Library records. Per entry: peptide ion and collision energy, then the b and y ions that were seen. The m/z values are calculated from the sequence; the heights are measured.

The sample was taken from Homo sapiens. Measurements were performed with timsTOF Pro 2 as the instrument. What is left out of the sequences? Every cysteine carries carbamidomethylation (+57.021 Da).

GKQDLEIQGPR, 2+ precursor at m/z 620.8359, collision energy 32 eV
272.1717 (100) = y2+
314.1823 (25) = b3+
329.1932 (65) = y3+
429.2092 (68) = b4+
457.2518 (56) = y4+
542.2933 (59) = b5+
570.3358 (11) = y5+
671.3359 (46) = b6+
699.3784 (97) = y6+
784.4199 (84) = b7+
812.4625 (45) = y7+
912.4785 (37) = b8+
927.4894 (82) = y8+
1055.5480 (26) = y9+

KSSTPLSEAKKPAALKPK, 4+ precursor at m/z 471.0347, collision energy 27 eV
216.1343 (44) = b2+
244.1656 (42) = y2+
251.1370 (100) = b5++
404.2140 (33) = b4+
485.3446 (11) = y4+
501.2667 (78) = b5+
526.3530 (95) = y10++
556.3817 (80) = y5+
579.3299 (52) = b11++
614.3508 (49) = b6+
627.4188 (39) = y6+
634.3903 (49) = y12++
690.9323 (67) = y13++
701.3828 (69) = b7+
724.4716 (50) = y7+
739.4587 (46) = y14++
852.5665 (60) = y8+

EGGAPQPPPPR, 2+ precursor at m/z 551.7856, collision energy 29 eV
369.2245 (7) = y3+
466.2773 (57) = y4+
540.2413 (39) = b6+
563.3300 (100) = y5+
637.2940 (15) = b7+
691.3886 (30) = y6+
734.3468 (17) = b8+
788.4413 (88) = y7+
831.3995 (45) = b9+

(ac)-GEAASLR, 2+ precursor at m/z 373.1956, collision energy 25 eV
288.2030 (41) = y2+
300.1190 (24) = b3+
371.1561 (26) = b4+
375.2350 (14) = y3+
446.2722 (100) = y4+
517.3093 (75) = y5+
571.2722 (20) = b6+
646.3519 (22) = y6+

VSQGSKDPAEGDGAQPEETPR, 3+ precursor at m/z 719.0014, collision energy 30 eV
272.1717 (12) = y2+
364.6823 (11) = y6++
372.1878 (8) = b4+
373.2194 (11) = y3+
428.7116 (18) = y7++
435.7194 (12) = b9++
459.2198 (7) = b5+
464.2302 (9) = y8++
492.7409 (16) = y9++
500.2407 (16) = b10++
502.2620 (8) = y4+
528.7515 (15) = b11++
550.2543 (20) = y10++
578.7651 (12) = y11++
586.2650 (13) = b12++
587.3148 (10) = b6+
614.7756 (13) = b13++
631.3046 (11) = y5+
643.2864 (16) = y12++
650.2942 (28) = b14++
702.3417 (11) = b7+
714.3235 (56) = b15++
727.3313 (20) = y14++
728.3574 (100) = y6+
762.8499 (10) = b16++
799.3945 (8) = b8+
827.3712 (12) = b17++
856.4159 (20) = y7+
870.4316 (7) = b9+
891.8925 (16) = b18++
892.4083 (12) = y17++
920.9190 (11) = y18++
927.4531 (6) = y8+
942.4163 (9) = b19++
984.4745 (8) = y9+
984.9483 (9) = y19++
990.9427 (2) = b20++
999.4742 (9) = b10+
1028.4644 (10) = y20++
1056.4956 (3) = b11+
1099.5015 (5) = y10+
1156.5229 (8) = y11+
1171.5226 (11) = b12+
1228.5441 (7) = b13+
1285.5656 (9) = y12+
1299.5812 (6) = b14+
1356.6027 (9) = y13+
1427.6398 (11) = b15+

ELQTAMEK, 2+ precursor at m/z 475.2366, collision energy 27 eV
276.1554 (36) = y2+
371.1925 (24) = b3+
407.1959 (36) = y3+
478.2330 (41) = y4+
543.2773 (27) = b5+
579.2807 (100) = y5+
707.3392 (56) = y6+
803.3604 (18) = b7+
820.4233 (34) = y7+

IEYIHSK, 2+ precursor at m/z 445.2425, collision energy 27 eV
243.1339 (12) = b2+
371.2037 (39) = y3+
406.1973 (16) = b3+
484.2878 (10) = y4+
519.2813 (11) = b4+
647.3511 (100) = y5+
656.3402 (11) = b5+
743.3723 (2) = b6+
776.3937 (90) = y6+

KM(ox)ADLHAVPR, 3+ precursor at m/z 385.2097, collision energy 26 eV
272.1717 (34) = y2+
276.1376 (15) = b2+
290.1717 (15) = y5++
346.7137 (18) = y6++
356.6760 (18) = b6++
371.2401 (23) = y3+
404.2272 (17) = y7++
439.7458 (30) = y8++
442.2773 (100) = y4+
462.2017 (15) = b4+
513.2635 (21) = y9++
575.2858 (28) = b5+
579.3362 (84) = y5+
692.4202 (15) = y6+
712.3447 (14) = b6+
783.3818 (11) = b7+
807.4471 (16) = y7+
878.4843 (19) = y8+

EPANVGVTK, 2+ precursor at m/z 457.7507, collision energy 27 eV
248.1605 (49) = y2+
347.2289 (15) = y3+
404.2504 (100) = y4+
503.3188 (55) = y5+
511.2511 (21) = b5+
617.3617 (74) = y6+
667.3409 (22) = b7+
688.3988 (76) = y7+
785.4516 (24) = y8+

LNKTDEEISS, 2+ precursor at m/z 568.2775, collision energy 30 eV
306.1660 (15) = y3+
356.2292 (15) = b3+
457.2769 (19) = b4+
564.2512 (20) = y5+
572.3038 (17) = b5+
701.3464 (21) = b6+
830.3890 (100) = b7+
908.4207 (7) = y8+
943.4731 (75) = b8+
1022.4637 (22) = y9+
1030.5051 (21) = b9+

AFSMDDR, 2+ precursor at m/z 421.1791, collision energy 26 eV
219.1128 (13) = b2+
290.1459 (21) = y2+
306.1448 (11) = b3+
405.1729 (28) = y3+
536.2133 (12) = y4+
552.2123 (9) = b5+
623.2454 (100) = y5+
770.3138 (3) = y6+

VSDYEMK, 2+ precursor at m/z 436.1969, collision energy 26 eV
278.1533 (10) = y2+
407.1959 (6) = y3+
570.2592 (14) = y4+
594.2406 (1) = b5+
685.2861 (30) = y5+
772.3182 (100) = y6+

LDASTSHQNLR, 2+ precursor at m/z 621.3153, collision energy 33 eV
229.1183 (55) = b2+
288.2030 (52) = y2+
300.1554 (45) = b3+
387.1874 (60) = b4+
402.2459 (18) = y3+
530.3045 (100) = y4+
667.3634 (90) = y5+
712.3260 (40) = b7+
754.3954 (37) = y6+
840.3846 (23) = b8+
855.4431 (68) = y7+
942.4752 (35) = y8+
954.4276 (39) = b9+
1013.5123 (34) = y9+
1067.5116 (24) = b10+
1128.5392 (70) = y10+